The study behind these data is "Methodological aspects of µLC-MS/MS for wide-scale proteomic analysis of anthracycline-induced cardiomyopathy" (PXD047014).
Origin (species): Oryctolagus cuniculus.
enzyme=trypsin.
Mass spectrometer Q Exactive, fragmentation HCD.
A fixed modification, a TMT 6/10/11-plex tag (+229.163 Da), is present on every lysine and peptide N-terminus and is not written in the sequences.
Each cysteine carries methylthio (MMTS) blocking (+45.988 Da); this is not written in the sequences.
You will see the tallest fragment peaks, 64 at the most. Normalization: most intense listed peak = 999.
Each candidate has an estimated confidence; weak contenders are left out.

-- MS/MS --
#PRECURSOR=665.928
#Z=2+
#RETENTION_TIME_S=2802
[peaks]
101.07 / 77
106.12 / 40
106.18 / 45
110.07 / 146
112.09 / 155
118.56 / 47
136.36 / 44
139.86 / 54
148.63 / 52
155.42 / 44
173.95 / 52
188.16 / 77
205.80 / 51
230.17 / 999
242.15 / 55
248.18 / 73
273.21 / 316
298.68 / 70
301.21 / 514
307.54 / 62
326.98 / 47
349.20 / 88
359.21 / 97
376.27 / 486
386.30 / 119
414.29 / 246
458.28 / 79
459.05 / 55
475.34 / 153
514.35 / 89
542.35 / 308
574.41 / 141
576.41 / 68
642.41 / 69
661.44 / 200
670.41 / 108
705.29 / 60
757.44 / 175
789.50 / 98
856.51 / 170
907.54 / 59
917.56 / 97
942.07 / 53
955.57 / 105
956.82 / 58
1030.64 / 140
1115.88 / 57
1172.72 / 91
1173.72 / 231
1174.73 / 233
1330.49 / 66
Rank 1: ALQQSVVK
Confidence: high, 99%
Calculated monoisotopic mass: 1329.8386 Da
Share of listed intensity explained: 66%
Backbone bonds with an ion: 7 of 7
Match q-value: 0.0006
Protein: Phosducin-like protein 3 (PDCL3, G1SFH8)
Organism: Oryctolagus cuniculus
Order not fixed by the main ion series: none
Ions assigned:
| m/z | ion |
|---|---|
| 101.07 | imm Q |
| 230.17 | whole tag |
| 242.15 | int. LQ |
| 273.21 | a1 |
| 301.21 | b1 |
| 376.27 | y1 |
| 386.30 | a2 |
| 414.29 | b2 |
| 475.34 | y2 |
| 514.35 | a3 |
| 542.35 | b3 |
| 574.41 | y3 |
| 642.41 | a4 |
| 661.44 | y4 |
| 670.41 | b4 |
| 757.44 | b5 |
| 789.50 | y5 |
| 856.51 | b6 |
| 917.56 | y6 |
| 955.57 | b7 |
| 1030.64 | y7 |